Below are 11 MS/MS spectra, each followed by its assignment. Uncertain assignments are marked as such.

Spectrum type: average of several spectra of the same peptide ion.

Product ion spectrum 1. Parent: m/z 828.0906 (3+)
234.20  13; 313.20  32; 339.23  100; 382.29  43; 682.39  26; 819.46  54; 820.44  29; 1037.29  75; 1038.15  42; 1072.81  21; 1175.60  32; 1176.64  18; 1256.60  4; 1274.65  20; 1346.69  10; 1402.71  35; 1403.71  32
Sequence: APVAAPSQSVATGAVNEIHTSPYSK
Certainty: 90%
Monoisotopic mass: 2481.2500 Da | Bond coverage: 8 of 24
Peaks accounted for:
339.23	b4
1037.29	y20^2
819.46	y7
382.29	a5
1402.71	y13
1175.60	y10
1403.71	y13 13C
820.44	y7 13C
682.39	y6
1072.81	y21^2
1274.65	y11
1176.64	y10 13C
234.20	y2
1256.60	y11-H2O

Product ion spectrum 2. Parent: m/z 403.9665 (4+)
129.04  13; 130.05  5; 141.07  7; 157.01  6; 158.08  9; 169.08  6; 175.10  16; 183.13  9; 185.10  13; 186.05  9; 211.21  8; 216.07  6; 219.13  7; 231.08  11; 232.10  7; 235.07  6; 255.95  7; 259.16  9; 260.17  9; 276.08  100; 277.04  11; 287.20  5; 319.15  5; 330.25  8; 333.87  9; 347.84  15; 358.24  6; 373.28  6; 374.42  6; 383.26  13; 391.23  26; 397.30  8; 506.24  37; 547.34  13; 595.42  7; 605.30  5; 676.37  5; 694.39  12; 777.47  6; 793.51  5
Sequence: AKHPLFVTNVDDTR
Certainty: 99%
Monoisotopic mass: 1611.8369 Da | Bond coverage: 9 of 13
Peaks accounted for:
276.08	y2
506.24	y4
391.23	y3
175.10	y1
347.84	b6^2
547.34	b5
694.39	b6
158.08	y1-NH3
183.13	b2-NH3
259.16	y2-NH3
397.30	b7^2
169.08	b3^2
157.01	y1-H2O
605.30	y5
793.51	b7
319.15	b3-H2O
676.37	b6-H2O

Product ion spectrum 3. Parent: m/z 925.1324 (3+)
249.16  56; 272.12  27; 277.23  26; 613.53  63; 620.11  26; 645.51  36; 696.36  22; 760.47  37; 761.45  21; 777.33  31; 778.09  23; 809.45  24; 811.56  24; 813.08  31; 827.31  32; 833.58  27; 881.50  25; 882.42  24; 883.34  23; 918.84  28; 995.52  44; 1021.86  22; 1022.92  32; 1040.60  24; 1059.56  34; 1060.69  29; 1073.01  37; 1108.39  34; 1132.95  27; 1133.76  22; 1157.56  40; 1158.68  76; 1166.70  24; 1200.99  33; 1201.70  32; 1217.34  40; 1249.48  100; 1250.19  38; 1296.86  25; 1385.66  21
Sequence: LYPANATTNSSHGVTSIDAIM(ox)PVLER
Certainty: 90%
Monoisotopic mass: 2772.3752 Da | Bond coverage: 10 of 25
Peaks accounted for:
1249.48	y24^2
613.53	y5
249.16	a2
760.47	y6
1073.01	y20^2
1108.39	y21^2
1059.56	y9
1200.99	y23^2
827.31	y15^2
777.33	y22^3
1060.69	y9 13C
833.58	y24^3
277.23	b2
1021.86	y19^2
761.45	y6 13C

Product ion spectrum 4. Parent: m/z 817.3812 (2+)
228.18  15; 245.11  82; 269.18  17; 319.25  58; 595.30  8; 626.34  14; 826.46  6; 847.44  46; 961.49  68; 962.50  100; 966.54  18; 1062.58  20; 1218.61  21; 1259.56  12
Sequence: EDLGGTVDANN(deam)DITAK
Certainty: 45%
Close rivals: EDLGGTVDAN(deam)NDITAK 40%
Localization is not certain.
Peaks accounted for (top candidate):
962.50	y9
245.11	b2
319.25	y3
847.44	y8
1259.56	y13-NH3

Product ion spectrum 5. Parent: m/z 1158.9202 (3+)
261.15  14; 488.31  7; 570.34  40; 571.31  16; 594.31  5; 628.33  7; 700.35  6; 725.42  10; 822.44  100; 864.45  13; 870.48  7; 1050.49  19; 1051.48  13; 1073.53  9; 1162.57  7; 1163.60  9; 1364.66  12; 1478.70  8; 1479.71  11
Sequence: ISAIDAQSGVMPITENSLDAEQGLVIPPFVEPH
Certainty: 60%
Close rivals: none of these 40%
Peaks accounted for:
822.44	y7
1479.71	y28-NH3^2 or y28-H2O^2
725.42	y6
1073.53	b11
628.33	y5

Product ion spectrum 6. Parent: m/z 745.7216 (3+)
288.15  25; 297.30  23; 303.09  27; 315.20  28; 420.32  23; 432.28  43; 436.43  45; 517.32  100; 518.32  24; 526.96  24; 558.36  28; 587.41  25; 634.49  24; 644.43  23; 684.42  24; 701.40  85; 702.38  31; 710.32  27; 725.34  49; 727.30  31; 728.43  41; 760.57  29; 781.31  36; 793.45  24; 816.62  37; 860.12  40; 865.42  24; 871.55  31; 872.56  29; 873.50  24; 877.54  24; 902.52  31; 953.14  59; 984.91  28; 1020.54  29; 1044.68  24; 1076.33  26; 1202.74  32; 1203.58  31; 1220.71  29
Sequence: N(deam)SQGESALNLSLFLKDPATTK
Certainty: 70%
Close rivals: NSQGESALN(deam)LSLFLKDPATTK 25%
Localization is not certain.
Peaks accounted for (top candidate):
517.32	y5 or b5
953.14	y18^2
860.12	y16^2 or b16^2
816.62	y15^2
781.31	y14^2
902.52	b9
760.57	y7
1220.71	y11
1020.54	y9
558.36	y10-H2O^2
303.09	a3 or b6^2
587.41	b6-NH3
793.45	b15-H2O^2
420.32	y4

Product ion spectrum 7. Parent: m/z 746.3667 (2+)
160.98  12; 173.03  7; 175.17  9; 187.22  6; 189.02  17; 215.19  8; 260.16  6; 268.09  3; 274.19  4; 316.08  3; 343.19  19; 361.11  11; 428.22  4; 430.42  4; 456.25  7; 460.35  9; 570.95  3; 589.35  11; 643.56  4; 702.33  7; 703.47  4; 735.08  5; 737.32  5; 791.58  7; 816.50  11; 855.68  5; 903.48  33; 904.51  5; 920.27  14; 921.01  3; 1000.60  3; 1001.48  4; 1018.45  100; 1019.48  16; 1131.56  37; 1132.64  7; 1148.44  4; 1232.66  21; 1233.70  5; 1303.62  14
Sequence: GMATIDSNLEWVR
Certainty: 99%
Monoisotopic mass: 1490.7188 Da | Bond coverage: 10 of 12
Peaks accounted for:
1018.45	y8
1131.56	y9
903.48	y7
1232.66	y10
343.19	b4-H2O
189.02	b2
1019.48	y8 13C
1303.62	y11
160.98	a2
589.35	y4 or b6
816.50	y6
361.11	b4
460.35	y3
175.17	y1
702.33	y5
456.25	b5-H2O
1132.64	y9 13C
260.16	b3
904.51	y7 13C
737.32	parent-H2O^2
1233.70	y10 13C
274.19	y2
1001.48	y8-NH3
703.47	y5 13C
1000.60	y8-H2O

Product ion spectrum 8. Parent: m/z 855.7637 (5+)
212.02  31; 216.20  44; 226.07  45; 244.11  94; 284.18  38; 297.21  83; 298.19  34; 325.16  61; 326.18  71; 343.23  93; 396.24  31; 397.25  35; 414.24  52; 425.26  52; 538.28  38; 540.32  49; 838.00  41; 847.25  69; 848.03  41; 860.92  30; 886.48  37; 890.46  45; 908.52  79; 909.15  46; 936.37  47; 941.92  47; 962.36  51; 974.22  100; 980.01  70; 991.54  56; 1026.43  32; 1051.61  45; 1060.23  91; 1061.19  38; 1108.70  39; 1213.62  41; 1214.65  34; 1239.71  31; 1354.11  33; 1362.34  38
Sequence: ENVAPNNVDNN(deam)GVNTGSGGTMLHSDGSSMNNDGMTKDEEHK
Certainty: 50%
Close rivals: ENVAPN(deam)NVDNNGVNTGSGGTMLHSDGSSMNNDGMTKDEEHK 10%; ENVAPNN(deam)VDNNGVNTGSGGTMLHSDGSSMNNDGMTKDEEHK 10%; ENVAPNNVDN(deam)NGVNTGSGGTMLHSDGSSMNNDGMTKDEEHK 10%; none of these 20%
Localization is not certain.
Peaks accounted for (top candidate):
244.11	b2
343.23	b3
980.01	y28^3
414.24	b4
941.92	y27^3
216.20	a2
284.18	y2
886.48	y7
1239.71	b12 or b25-H2O^2

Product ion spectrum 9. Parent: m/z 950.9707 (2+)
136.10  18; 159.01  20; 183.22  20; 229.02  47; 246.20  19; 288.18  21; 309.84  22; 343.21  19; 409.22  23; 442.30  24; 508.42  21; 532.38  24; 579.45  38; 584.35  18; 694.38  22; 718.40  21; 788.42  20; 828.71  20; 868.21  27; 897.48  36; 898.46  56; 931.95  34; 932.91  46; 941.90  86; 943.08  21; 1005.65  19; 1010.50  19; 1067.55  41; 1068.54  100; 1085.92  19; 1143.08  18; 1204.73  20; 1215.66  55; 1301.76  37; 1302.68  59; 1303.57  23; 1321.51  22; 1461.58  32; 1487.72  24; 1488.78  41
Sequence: LN(deam)NAWSFGLGFNAVYAR
Certainty: 55%
Close rivals: LNNAWSFGLGFN(deam)AVYAR 40%
Localization is not certain.
Peaks accounted for (top candidate):
941.90	parent-H2O^2
229.02	b2
1067.55	y10
579.45	y5
1301.76	y12
897.48	y8
1487.72	y13
409.22	y3
508.42	y4
159.01	Imm-W
1010.50	y9
246.20	y2
343.21	b3
136.10	Imm-Y

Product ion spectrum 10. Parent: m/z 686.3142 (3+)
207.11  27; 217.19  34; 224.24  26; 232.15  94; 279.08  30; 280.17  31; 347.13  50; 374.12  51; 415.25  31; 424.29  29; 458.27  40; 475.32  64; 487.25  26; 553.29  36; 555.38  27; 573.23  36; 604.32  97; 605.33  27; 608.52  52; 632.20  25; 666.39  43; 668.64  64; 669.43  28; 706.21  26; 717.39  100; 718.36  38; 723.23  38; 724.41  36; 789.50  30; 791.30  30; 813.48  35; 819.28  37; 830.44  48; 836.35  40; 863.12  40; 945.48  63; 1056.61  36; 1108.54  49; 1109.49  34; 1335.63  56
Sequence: C(cam)FEDNGLLYDLLEQN(deam)GR
Certainty: 99%
Monoisotopic mass: 2055.9208 Da | Bond coverage: 9 of 16
Peaks accounted for:
717.39	y6
604.32	y5
232.15	y2
475.32	y4 or b8^2
945.48	y8
347.13	y3
1108.54	y9
830.44	y7
836.35	b7
723.23	b6
718.36	y6 13C
819.28	b7-NH3
1109.49	y9 13C
280.17	a2
605.33	y5 13C
706.21	b6-NH3

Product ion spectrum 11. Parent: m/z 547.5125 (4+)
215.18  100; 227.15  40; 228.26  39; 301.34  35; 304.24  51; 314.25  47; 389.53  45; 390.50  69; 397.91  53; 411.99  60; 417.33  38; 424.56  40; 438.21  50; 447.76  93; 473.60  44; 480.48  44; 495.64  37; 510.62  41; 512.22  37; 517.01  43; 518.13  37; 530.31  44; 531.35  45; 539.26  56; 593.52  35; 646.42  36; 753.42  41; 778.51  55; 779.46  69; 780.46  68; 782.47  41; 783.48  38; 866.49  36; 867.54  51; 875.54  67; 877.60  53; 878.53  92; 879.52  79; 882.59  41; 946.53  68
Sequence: IC(cam)HLNN(deam)C(cam)ATGVATQDDKLR
Certainty: 55%
Close rivals: IC(cam)HLN(deam)NC(cam)ATGVATQDDKLR 35%
Localization is not certain.
Peaks accounted for (top candidate):
946.53	y8
875.54	y7
531.35	y4
753.42	b6
646.42	y5

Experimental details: The sample derives from Escherichia coli. Fragmentation | HCD. Expect fragment mass errors of up to 0.5 m/z.